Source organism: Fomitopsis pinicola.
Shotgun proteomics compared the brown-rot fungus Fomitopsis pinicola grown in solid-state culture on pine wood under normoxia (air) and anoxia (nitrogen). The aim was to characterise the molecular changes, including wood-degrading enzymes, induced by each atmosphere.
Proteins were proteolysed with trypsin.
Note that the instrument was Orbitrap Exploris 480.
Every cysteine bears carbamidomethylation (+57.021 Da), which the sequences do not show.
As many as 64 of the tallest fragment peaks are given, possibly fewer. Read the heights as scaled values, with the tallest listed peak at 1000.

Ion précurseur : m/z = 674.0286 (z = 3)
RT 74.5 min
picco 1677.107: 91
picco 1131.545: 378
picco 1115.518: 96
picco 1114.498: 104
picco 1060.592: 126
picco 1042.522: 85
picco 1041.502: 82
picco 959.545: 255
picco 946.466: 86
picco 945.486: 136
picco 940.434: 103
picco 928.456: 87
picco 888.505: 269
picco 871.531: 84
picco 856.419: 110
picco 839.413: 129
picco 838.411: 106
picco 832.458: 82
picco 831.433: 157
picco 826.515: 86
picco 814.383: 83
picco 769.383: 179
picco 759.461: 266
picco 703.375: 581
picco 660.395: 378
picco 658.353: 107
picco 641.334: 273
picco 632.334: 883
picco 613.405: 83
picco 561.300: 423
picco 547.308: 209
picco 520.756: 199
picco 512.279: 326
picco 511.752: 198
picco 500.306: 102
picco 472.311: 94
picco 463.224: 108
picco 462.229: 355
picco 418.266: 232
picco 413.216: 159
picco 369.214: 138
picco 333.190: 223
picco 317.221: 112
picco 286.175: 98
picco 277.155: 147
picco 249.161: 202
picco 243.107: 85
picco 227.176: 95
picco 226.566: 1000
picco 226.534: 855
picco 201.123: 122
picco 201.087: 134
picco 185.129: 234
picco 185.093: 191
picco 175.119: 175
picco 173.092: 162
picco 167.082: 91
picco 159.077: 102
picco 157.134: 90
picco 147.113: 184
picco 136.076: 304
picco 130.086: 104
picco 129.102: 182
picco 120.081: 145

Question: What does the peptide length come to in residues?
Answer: Its length is 19 residues.

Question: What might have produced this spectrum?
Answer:
1. LATTLIYLGENQAAVESAR (confident)

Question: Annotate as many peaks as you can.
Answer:
immonium Y	136.076
a(2)	157.134
y(1)	175.119
b(2)	185.129
b(3)	286.175
y(3)	333.190
b(4)-H2O	369.214
y(4)	462.229
a(5)	472.311
b(5)	500.306
y(5)	561.300
y(6)	632.334
y(7)	703.375
y(8)	831.433
b(8)-H2O	871.531
y(9)-NH3	928.456
y(9)	945.486
y(11)-NH3	1114.498
y(11)	1131.545

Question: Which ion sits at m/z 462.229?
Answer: Peak m/z 462.229 -> y(4): the last 4 residues (ESAR), charge 1+.

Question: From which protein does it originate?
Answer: Clathrin heavy chain (DAEQUDRAFT_724880, A0A165RHC5, Daedalea quercina), residues 1233 to 1251 (not unique: other genes encoding it, 1).

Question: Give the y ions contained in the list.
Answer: y1, y3, y4, y5, y6, y7, y8, y9 and y11.

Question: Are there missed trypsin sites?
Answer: It has none.